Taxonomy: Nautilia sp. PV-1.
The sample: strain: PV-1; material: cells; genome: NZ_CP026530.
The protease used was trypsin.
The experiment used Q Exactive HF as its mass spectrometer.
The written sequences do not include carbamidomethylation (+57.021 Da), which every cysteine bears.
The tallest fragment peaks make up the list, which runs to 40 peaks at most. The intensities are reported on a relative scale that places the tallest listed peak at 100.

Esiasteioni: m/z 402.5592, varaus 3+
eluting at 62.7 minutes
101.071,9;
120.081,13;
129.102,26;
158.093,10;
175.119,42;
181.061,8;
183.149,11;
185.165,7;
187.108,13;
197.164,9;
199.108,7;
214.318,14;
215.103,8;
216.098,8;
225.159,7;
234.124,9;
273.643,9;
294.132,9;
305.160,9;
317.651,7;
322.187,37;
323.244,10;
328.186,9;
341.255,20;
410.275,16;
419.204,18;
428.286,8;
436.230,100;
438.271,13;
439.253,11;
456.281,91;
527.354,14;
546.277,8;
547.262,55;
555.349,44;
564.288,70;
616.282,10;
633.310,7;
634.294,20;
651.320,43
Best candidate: KLVDVSQNFR
P(correct): 99%
Modifications: none | Molecular formula: C53H88N16O16 | Mass error: -0.5 ppm | Backbone bonds with an ion: 7 of 9 | Observed mass: 1204.656 Da | Residues the ladder does not order: K1-V3
Annotation: 101.071 -> immonium Q; 120.081 -> immonium F; 158.093 -> y(1)-NH3; 175.119 -> y(1); 187.108 -> int(VS); 215.103 -> int(VD); 216.098 -> int(SQ); 225.159 -> b(2)-NH3; 305.160 -> y(2)-NH3; 317.651 -> y(5)-NH3²⁺; 322.187 -> y(2); 323.244 -> b(3)-H2O; 328.186 -> int(LVD); 341.255 -> b(3); 419.204 -> y(3)-NH3; 428.286 -> a(4); 436.230 -> y(3); 438.271 -> b(4)-H2O; 439.253 -> b(4)-NH3; 456.281 -> b(4); 527.354 -> a(5); 546.277 -> y(4)-H2O; 547.262 -> y(4)-NH3; 555.349 -> b(5); 564.288 -> y(4); 633.310 -> y(5)-H2O; 634.294 -> y(5)-NH3; 651.320 -> y(5)